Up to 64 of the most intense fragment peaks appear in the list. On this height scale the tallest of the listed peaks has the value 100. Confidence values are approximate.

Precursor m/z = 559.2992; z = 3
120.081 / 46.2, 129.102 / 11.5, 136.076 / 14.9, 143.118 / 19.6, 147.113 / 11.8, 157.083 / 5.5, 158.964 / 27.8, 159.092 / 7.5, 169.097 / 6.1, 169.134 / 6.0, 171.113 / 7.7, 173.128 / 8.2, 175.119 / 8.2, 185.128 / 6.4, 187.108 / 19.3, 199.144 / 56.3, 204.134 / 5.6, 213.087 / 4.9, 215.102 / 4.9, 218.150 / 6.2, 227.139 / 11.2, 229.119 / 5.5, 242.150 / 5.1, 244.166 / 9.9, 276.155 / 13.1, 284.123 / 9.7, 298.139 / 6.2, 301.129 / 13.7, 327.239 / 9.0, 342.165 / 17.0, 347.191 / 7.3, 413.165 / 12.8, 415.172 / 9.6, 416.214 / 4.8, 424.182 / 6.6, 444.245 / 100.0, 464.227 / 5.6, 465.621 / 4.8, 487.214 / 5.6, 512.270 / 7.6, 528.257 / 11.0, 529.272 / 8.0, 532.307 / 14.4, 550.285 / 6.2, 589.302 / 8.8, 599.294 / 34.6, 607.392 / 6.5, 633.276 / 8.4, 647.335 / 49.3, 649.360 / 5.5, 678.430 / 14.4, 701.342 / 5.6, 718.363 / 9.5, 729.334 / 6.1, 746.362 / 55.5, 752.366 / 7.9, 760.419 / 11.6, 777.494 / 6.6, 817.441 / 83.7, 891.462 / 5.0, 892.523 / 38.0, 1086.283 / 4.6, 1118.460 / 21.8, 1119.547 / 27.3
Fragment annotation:
mz,ion
147.113,y1
218.150,y2
532.307,y5
647.335,y6
760.419,y7
817.441,y8
301.129,b2
415.172,b3
528.257,b4
599.294,b5
746.362,b6
129.102,y1-H2O
729.334,b6-NH3
718.363,a6
120.081,F immonium
136.076,Y immonium
Candidate peptides:
1. YHNIAFIGIDNSLAK (confident, 99%)
Modifications: none; Precursor mass error: +1.7 ppm; Intensity explained: 39%; Backbone bonds with an ion: 11 of 14; Protein: Calcineurin-like phosphoesterase domain-containing protein (NCAV_1594, A0A2K5ASY1); Position in protein: 176-190; Taxon: Candidatus Nitrosocaldus; Precursor neutral mass: 1674.876 Da

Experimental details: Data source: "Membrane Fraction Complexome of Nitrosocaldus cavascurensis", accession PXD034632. The biological source of the sample is Candidatus Nitrosocaldus cavascurensis. Recorded for this sample: material: cell membrane fraction; medium: freshwater medium with 1 mM ammonium chloride and 1 mM pyruvate; setting: bioreactor batch culture at 68 °C, pH 7.0; extract: n-dodecyl-beta-D-maltoside solubilized membrane proteins, blue-native PAGE gel bands. Proteins were subjected to digestion with trypsin. These spectra were measured on Q Exactive HF. Fragment peaks have been charge-reduced to 1+ wherever their charge could be determined.